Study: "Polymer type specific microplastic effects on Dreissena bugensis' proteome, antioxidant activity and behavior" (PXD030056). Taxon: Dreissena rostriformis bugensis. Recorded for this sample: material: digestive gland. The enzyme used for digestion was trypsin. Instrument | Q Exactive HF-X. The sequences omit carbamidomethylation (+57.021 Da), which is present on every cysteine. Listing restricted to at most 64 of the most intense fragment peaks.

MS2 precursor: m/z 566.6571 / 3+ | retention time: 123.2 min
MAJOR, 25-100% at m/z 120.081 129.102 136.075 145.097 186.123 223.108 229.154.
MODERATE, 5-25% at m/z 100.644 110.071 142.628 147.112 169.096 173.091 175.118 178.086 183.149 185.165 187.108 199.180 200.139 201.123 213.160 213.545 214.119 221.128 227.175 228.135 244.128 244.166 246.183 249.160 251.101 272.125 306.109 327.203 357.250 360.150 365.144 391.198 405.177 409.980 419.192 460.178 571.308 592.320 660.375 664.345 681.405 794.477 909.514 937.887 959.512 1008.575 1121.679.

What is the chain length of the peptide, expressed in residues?
It has 15 residues.

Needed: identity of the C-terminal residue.
Lysine [K].

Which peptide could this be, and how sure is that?
SYNVLLVDLGHLQVK
ID confidence: 99%

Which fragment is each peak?
147.112	y1
246.183	y2
244.166	y4++
681.405	y6
794.477	y7
909.514	y8
1008.575	y9
1121.679	y10
251.101	b2
365.144	b3
129.102	y1-H2O
229.154	y2-NH3
223.108	a2
327.203	int(NVL)
110.071	immonium H
136.075	immonium Y

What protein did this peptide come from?
Secreted protein (DPMN_029105, A0A9D4RF61, Dreissena polymorpha), residues 36 to 50.